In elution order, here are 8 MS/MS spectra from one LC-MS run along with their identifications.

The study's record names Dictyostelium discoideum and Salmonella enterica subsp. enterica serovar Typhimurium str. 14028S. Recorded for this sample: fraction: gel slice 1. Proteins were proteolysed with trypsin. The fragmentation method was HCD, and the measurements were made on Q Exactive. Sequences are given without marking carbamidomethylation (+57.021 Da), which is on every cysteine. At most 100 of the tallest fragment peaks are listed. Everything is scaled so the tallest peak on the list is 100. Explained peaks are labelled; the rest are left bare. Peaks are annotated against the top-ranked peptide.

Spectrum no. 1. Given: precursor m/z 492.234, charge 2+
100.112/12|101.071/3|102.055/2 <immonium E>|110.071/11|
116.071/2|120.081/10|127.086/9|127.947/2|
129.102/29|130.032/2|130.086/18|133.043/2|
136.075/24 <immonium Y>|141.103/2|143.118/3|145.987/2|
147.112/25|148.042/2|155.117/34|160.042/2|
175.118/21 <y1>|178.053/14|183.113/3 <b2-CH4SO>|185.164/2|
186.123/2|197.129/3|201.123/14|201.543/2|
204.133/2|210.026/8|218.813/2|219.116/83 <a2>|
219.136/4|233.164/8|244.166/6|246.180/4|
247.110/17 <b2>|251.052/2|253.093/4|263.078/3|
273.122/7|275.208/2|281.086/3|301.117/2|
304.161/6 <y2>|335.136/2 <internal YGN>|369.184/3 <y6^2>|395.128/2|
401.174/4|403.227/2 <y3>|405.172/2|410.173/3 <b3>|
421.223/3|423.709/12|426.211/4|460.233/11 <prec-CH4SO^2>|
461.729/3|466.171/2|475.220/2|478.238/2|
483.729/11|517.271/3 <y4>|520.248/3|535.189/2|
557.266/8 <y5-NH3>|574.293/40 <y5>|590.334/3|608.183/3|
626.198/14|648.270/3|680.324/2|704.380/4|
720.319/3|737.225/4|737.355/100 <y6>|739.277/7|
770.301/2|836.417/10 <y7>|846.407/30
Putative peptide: M[Oxidation]VYGNVER 0.99
PTMs: oxidation on M1 | Monoisotopic mass: 982.4542 Da | Bonds covered: 7 of 7 | Precursor neutral mass: 982.453 Da

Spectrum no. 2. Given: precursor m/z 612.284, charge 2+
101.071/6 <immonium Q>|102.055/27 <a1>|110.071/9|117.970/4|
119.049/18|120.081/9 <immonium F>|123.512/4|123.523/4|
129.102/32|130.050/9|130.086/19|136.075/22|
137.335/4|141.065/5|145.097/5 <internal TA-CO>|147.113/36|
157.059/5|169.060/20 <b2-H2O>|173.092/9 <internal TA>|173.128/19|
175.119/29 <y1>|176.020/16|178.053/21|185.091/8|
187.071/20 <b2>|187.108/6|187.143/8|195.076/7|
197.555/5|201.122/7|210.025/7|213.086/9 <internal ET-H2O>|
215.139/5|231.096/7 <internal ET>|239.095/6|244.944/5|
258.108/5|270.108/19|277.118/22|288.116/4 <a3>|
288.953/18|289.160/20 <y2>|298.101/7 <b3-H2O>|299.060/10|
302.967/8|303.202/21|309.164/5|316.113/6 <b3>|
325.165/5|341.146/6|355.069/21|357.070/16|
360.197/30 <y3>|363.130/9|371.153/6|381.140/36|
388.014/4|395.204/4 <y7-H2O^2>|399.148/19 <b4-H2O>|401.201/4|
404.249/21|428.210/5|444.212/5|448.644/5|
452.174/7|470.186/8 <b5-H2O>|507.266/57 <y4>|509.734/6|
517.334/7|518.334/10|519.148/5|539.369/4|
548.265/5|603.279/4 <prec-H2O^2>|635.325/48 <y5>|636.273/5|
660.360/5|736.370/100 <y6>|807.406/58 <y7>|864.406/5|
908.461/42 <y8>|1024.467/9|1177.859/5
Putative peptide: EGETATQFANR 0.99
PTMs: none | Monoisotopic mass: 1222.5578 Da | Bonds covered: 9 of 10 | Precursor neutral mass: 1222.553 Da

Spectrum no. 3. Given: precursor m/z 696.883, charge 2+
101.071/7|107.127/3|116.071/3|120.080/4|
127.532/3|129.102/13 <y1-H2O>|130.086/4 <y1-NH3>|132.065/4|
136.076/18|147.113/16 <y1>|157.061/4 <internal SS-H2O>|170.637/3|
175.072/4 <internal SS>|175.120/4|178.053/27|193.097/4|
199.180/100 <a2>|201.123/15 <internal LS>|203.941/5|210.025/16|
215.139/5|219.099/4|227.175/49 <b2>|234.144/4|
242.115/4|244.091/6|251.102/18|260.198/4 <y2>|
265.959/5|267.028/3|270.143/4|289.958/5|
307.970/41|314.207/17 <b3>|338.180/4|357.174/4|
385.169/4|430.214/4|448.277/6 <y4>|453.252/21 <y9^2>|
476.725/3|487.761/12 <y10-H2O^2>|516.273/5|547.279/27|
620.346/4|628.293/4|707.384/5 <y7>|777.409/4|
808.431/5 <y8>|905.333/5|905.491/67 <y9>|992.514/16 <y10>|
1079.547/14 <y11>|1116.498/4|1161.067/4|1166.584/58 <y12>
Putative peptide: LLSSSPTSTATSIK 0.99
PTMs: none | Monoisotopic mass: 1391.7508 Da | Bonds covered: 9 of 13 | Precursor neutral mass: 1391.751 Da

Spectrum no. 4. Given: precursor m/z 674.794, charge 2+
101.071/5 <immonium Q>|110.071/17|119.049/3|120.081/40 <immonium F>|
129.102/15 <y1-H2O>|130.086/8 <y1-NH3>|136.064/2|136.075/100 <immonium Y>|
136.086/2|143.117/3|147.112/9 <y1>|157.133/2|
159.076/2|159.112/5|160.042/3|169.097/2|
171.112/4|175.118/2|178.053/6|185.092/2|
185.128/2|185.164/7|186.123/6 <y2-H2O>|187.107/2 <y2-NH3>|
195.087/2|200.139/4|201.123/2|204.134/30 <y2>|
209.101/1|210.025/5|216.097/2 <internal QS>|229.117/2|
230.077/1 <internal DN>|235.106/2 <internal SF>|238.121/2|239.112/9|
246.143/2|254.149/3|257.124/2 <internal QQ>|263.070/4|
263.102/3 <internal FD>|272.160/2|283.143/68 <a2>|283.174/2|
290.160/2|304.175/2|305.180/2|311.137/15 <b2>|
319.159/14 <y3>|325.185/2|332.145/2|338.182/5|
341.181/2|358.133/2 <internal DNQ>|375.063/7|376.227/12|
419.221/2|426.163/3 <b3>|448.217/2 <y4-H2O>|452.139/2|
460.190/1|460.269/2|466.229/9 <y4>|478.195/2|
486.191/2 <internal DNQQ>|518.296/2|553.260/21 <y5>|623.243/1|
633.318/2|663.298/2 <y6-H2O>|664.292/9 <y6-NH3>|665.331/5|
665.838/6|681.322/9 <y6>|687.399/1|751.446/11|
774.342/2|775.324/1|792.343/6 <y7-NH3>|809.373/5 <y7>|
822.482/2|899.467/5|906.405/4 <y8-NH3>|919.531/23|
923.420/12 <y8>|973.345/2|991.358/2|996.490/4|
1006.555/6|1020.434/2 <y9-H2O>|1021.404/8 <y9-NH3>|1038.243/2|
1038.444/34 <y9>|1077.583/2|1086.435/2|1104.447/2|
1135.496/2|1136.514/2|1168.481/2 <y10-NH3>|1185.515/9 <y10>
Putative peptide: YFDNQQSFDGK 0.99
PTMs: none | Monoisotopic mass: 1347.5731 Da | Bonds covered: 10 of 10 | Precursor neutral mass: 1347.573 Da

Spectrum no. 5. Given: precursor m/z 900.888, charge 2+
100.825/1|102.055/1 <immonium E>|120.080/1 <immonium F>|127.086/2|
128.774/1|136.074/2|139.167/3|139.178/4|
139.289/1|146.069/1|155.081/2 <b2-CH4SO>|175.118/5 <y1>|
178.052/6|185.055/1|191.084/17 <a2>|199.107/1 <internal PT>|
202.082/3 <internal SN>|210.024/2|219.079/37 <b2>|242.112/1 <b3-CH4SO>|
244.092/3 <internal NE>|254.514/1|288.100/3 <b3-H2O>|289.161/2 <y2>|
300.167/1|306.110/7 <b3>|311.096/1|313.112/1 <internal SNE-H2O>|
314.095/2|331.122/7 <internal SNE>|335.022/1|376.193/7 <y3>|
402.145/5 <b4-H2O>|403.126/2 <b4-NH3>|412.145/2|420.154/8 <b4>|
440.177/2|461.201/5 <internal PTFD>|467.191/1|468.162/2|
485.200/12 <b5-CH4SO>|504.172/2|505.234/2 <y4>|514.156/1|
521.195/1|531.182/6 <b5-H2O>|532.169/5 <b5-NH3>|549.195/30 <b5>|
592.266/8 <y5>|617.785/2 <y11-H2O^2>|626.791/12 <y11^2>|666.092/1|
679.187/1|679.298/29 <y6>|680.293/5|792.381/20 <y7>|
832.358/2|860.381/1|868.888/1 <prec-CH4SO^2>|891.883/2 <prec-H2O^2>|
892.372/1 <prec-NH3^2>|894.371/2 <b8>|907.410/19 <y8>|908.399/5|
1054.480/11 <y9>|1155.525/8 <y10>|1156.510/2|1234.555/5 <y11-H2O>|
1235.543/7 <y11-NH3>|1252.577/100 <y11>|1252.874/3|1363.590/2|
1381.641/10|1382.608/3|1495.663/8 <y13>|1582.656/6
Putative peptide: M[Oxidation]ASNEPTFDISSESNR 0.99
PTMs: oxidation on M1 | Monoisotopic mass: 1799.7632 Da | Bonds covered: 14 of 15 | Precursor neutral mass: 1799.761 Da

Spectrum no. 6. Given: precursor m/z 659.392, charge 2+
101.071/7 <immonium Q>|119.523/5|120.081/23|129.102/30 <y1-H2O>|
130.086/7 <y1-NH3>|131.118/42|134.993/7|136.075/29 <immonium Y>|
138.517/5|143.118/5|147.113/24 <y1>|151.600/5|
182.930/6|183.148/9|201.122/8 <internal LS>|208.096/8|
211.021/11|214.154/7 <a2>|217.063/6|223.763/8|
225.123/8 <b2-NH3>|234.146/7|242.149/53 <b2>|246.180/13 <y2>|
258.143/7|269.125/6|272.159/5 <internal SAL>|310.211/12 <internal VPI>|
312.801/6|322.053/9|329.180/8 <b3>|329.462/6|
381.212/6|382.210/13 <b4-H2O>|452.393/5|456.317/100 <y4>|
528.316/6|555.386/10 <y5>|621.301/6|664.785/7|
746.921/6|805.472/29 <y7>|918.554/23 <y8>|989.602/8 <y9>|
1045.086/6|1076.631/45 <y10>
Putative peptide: LQSALSYVPIVK 0.99
PTMs: none | Monoisotopic mass: 1316.7704 Da | Bonds covered: 8 of 11 | Precursor neutral mass: 1316.769 Da

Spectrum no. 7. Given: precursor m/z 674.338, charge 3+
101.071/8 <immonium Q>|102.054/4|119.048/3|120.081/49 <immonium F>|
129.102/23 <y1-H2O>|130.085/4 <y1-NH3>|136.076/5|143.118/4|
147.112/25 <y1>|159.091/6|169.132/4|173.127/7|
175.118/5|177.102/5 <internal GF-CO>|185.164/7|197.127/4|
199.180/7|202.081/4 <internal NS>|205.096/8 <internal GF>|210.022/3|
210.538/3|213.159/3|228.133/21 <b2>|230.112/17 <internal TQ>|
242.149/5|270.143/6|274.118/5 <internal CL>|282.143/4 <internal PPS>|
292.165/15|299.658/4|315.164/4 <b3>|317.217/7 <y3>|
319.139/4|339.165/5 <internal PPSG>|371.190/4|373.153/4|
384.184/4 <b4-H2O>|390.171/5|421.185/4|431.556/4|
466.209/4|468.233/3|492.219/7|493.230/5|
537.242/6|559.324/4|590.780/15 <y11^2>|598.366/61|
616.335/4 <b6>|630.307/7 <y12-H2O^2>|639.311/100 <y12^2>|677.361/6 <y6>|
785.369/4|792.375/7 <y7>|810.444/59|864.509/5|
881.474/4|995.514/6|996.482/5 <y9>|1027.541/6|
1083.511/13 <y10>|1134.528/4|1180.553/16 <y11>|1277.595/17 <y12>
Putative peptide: INSSLTQPPSGFDSCLGIK 0.99
PTMs: only the fixed ones | Monoisotopic mass: 2019.9935 Da | Bonds covered: 11 of 18 | Precursor neutral mass: 2019.992 Da

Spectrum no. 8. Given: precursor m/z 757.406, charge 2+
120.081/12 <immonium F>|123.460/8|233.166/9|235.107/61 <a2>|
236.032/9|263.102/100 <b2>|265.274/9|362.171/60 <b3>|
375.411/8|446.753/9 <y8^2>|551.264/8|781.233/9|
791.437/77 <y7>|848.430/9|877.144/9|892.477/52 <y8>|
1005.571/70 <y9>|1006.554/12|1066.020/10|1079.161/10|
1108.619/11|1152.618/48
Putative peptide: DFVFITPFTLTGR 0.90
PTMs: none | Monoisotopic mass: 1512.7977 Da | Bonds covered: 5 of 12 | Precursor neutral mass: 1512.797 Da